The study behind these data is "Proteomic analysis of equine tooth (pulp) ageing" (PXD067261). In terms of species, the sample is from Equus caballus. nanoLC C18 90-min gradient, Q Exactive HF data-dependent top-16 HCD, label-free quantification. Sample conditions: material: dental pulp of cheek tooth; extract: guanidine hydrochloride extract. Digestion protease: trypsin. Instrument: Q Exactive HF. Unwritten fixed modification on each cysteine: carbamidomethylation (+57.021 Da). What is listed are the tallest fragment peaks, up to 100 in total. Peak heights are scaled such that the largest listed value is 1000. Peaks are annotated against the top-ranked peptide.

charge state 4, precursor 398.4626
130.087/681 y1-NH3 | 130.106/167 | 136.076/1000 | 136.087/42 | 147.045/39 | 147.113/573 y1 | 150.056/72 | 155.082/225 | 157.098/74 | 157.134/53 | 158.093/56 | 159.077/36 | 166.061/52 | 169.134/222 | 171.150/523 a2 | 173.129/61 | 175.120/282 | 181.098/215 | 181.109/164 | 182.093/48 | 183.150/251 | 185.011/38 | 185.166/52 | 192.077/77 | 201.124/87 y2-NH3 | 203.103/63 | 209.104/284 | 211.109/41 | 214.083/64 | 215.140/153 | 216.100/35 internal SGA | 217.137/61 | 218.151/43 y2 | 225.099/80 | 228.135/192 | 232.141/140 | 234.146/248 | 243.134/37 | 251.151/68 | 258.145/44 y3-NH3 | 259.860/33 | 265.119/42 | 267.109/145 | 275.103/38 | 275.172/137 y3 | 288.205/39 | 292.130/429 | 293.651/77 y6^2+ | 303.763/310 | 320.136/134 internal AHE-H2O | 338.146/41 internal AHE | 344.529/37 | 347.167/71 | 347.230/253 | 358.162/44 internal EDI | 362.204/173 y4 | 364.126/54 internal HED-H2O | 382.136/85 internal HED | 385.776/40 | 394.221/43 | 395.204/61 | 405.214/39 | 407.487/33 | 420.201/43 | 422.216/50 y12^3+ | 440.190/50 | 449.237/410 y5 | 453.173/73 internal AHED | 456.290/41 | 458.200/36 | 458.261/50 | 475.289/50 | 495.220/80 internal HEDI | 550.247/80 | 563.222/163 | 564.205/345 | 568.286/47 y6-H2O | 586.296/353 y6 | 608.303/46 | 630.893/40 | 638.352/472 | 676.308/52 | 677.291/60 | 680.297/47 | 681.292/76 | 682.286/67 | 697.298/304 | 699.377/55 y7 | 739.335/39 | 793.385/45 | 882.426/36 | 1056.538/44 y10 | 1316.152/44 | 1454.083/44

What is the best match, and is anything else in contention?
- VVQAHEDIIHSSGAK [0.98]

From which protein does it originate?
Quinone oxidoreductase (CRYZ, F6WB51), residues 308 to 322.

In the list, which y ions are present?
y1, y2, y3, y4, y5, y6, y7, y10 and y12.

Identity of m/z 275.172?
m/z 275.172 = y3; the last 3 residues (GAK), charge 1+.